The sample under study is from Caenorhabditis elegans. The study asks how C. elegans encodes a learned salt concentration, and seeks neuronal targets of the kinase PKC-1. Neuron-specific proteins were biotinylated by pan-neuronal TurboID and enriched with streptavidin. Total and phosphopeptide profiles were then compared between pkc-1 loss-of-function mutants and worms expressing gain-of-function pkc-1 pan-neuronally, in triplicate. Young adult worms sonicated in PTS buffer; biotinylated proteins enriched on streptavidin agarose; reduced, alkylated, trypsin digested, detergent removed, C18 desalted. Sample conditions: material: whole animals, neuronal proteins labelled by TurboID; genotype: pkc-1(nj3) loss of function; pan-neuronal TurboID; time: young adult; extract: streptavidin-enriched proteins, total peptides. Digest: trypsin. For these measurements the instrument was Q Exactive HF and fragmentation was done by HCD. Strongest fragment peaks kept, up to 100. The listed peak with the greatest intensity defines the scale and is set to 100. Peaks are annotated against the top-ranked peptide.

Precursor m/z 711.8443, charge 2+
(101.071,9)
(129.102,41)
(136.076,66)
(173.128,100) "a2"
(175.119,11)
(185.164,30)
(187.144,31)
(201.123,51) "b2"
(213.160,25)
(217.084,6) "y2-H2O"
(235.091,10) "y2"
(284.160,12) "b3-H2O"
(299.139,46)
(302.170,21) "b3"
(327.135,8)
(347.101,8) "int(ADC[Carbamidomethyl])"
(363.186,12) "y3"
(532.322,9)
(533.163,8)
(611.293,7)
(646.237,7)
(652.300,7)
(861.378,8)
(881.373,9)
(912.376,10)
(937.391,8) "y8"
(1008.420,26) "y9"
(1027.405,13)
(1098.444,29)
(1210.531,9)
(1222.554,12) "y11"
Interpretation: TVTIADC[Carbamidomethyl]GELKSE
Probability: 99%
Mods: carbamidomethylation on C7
Formula: C58H99N15O24S
Cleavages seen: 6 of 12
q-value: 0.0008
Protein's organism: Caenorhabditis elegans
Observed mass: 1421.674 Da
Order not shown by the fragments: T1-V2, D6-L10, S12-E13